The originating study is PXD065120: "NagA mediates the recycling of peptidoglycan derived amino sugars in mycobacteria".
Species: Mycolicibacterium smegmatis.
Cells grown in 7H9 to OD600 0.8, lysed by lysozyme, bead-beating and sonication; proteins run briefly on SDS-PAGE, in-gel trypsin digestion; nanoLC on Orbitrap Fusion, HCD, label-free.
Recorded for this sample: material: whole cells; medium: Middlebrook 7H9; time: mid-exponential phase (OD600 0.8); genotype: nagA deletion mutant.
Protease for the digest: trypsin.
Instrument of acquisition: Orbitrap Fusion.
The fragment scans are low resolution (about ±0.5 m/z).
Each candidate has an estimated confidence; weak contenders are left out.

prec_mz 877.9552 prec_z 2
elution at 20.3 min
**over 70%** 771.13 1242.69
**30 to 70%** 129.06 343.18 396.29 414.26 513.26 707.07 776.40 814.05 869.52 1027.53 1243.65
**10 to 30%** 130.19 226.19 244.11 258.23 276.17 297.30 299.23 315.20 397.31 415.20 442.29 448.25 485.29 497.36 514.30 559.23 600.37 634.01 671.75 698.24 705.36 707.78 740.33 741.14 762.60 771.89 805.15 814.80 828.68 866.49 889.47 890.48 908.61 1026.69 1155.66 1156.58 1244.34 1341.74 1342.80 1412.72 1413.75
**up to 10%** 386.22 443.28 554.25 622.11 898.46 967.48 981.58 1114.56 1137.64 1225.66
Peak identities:
129.06  y1-H2O
258.23  y2-H2O
276.17  y2
315.20  a3
343.18  b3
386.22  a4
396.29  b4-H2O
414.26  b4
415.20  b4 isotope
448.25  y4
485.29  a5
513.26  b5
514.30  b5 isotope
600.37  b6
622.11  y11++
705.36  y6
707.07  y13++
771.13  y14++
776.40  y7
805.15  b15++
828.68  y15++
866.49  b8
889.47  y8
890.48  y8 isotope
1026.69  y9
1155.66  y10
1242.69  y11
1243.65  y11 isotope
1341.74  y12
1412.72  y13
Top hit: VDKAVSEHLATRGDEK
Match probability: 0.99
Modified residues: none | Chemical formula: C73H123N23O27 | Theoretical neutral mass: 1753.8959 Da | Share of listed intensity explained: 60% | Protein: 3-isopropylmalate dehydrogenase (leuB, I7G821) | Residues: 311-326 | Neutral mass: 1753.896 Da | Stretches of unproven order: T11-R12, G13-D14